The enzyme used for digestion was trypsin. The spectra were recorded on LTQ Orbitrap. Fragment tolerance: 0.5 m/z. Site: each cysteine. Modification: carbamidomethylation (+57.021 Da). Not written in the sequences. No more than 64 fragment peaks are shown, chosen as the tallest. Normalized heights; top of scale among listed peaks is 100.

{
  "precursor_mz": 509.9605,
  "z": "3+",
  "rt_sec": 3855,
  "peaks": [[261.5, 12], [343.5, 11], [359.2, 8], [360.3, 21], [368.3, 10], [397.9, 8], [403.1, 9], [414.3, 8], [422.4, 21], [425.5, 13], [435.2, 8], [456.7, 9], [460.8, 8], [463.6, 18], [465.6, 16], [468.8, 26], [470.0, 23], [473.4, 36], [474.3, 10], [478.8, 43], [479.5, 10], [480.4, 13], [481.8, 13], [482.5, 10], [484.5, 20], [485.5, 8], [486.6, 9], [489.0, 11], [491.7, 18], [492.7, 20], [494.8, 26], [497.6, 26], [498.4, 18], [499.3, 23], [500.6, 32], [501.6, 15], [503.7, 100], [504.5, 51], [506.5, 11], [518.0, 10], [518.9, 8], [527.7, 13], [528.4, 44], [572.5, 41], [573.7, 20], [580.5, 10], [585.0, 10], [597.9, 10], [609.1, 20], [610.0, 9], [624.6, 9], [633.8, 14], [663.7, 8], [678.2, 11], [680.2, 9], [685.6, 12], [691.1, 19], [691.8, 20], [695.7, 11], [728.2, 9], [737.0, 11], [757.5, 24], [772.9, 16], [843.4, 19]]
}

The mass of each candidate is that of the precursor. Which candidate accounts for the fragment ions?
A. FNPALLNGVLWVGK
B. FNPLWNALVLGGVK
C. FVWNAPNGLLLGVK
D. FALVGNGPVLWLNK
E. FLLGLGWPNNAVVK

B - FNPLWNALVLGGVK. Matched b and y ions: 5 for A, 11 for B, 2 for C, 5 for D and 3 for E.

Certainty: 99%
Explained peaks:
360.3: y4
473.4: y5 +L
572.5: y6 +V
685.6: y7 +L
343.5: y7++
691.1: y13++
359.2: b3 +FNP
843.4: b7
422.4: b7++
478.8: b8++ +L
528.4: b9++ +V
585.0: b10++ +L
474.3: y5 iso1